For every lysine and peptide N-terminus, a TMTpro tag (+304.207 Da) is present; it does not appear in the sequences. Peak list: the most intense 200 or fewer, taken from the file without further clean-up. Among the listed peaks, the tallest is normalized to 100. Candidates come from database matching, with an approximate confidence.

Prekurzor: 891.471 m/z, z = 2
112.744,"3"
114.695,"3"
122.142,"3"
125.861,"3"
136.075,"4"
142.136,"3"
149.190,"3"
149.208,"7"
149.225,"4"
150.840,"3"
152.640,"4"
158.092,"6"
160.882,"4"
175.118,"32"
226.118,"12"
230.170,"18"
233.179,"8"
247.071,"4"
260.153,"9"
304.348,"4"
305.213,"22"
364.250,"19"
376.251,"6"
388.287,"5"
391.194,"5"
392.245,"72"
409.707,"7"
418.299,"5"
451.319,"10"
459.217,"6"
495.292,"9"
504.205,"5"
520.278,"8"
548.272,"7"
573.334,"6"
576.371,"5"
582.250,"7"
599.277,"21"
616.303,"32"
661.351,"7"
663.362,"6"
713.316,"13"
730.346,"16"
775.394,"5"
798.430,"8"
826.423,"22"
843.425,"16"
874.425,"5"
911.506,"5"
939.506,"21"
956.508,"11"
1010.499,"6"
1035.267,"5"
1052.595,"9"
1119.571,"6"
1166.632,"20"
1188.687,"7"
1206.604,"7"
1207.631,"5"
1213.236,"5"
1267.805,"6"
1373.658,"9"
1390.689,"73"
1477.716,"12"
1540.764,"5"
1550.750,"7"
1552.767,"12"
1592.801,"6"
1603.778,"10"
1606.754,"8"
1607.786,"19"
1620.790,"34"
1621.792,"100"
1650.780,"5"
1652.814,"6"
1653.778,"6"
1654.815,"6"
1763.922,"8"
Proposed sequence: SPSSYLLNPQSER (confidence 0.99)
Modifications: only the fixed ones
Elemental formula: C71[13C]7H125N19[15N]2O26
Calculated mass: 1780.9280 Da
Matched intensity: 52%
Bond coverage: 9 of 12
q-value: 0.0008
Source protein: Neutral ceramidase (Asah2, Q9JHE3)
Residues whose order the peaks leave open: P2-S3, P9-Q10, S11-E12
Ions assigned:
ion	m/z
y1	175.118
y3	391.194
y5	616.303
y6	730.346
y7	843.425
y8	956.508
y9	1119.571
y10	1206.604
y12	1390.689
b1	392.245
b4	663.362
b5	826.423
b6	939.506
b7	1052.595
b8	1166.632
y1-NH3	158.092
y5-NH3	599.277
y6-NH3	713.316
y12-NH3	1373.658
a1	364.250
a5	798.430
a6	911.506
internal-PQ	226.118
internal-PSSYL	548.272
internal-PSSYLL	661.351
immonium Y	136.075
whole tag	305.213

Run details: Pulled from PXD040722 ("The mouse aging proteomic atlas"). Sample origin: Mus musculus. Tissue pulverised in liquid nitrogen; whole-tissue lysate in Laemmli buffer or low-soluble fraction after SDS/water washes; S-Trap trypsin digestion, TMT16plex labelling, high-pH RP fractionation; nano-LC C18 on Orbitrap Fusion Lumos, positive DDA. The sample: strain: C57BL/6J; genotype: wild type; mixed in run: ages 6, 15, 24 and 30 months. enzyme=trypsin. Spectrometer: Orbitrap Fusion Lumos.